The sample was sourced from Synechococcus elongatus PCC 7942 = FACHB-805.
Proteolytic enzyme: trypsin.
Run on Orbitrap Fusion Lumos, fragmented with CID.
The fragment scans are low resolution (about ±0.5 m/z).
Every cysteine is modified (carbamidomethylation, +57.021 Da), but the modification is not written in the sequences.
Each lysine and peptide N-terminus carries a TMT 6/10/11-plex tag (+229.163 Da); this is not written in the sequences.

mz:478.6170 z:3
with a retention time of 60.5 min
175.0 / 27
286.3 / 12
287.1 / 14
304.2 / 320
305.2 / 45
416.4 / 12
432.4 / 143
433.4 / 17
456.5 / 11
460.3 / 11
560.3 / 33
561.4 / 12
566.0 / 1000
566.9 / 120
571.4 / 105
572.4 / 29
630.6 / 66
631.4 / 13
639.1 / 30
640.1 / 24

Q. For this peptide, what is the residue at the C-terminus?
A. The residue is arginine (R).

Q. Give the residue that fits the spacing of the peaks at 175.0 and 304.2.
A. Spacing 129.2 -> glutamate (E), residue mass 129.0.

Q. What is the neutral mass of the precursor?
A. In daltons, 1432.829, from (m/z − 1.00728) × 3.

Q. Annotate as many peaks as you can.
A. y1 at 175.0; y2 at 304.2; y5 2+ at 432.4; b3 at 571.4; b6 2+ at 566.0; b7 2+ at 630.6; b3 isotope at 572.4

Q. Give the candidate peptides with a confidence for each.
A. ILDSKDER [high]

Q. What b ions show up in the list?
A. b3, b6 and b7.